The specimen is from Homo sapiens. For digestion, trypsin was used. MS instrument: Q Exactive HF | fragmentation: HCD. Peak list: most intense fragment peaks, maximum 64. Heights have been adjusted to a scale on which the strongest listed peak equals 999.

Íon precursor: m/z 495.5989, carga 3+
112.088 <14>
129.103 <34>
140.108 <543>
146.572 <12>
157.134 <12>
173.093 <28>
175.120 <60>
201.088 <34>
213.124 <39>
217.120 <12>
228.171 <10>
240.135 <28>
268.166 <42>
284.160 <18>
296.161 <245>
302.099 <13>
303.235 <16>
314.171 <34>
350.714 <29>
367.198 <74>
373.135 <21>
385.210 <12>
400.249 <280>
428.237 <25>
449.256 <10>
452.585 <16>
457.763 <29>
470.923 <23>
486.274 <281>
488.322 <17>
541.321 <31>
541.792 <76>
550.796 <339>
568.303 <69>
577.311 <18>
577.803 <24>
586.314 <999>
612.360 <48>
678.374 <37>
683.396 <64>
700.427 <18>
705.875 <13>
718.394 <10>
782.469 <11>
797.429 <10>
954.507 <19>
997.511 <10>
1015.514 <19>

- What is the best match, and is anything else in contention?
  EK[+56.0262]AEGDVAALNRR
Estimated probability: 90%
Also possible: none in contention

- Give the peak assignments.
  * 586.314 = y11++
* 550.796 = y10++
* 486.274 = y9++
* 400.249 = y7++
* 296.161 = b2-H2O
* 541.792 = y10-H2O++
* 367.198 = b3-H2O
* 683.396 = y6-NH3
* 175.120 = y1
* 612.360 = y5-NH3
* 678.374 = y12++
* 201.088 = internal AE
* 314.171 = b2
* 541.321 = y4-NH3
* 350.714 = y6++
* 457.763 = y8++
* 173.093 = internal AE-CO
* 428.237 = y3-NH3
* 577.803 = y11-NH3++
* 373.135 = internal AEGD
* 954.507 = y9-NH3
* 577.311 = y11-H2O++
* 700.427 = y6
* 452.585 = y12+++
* 112.088 = immonium R-NH3
* 302.099 = internal EGD
* 385.210 = b3
* 782.469 = y7-NH3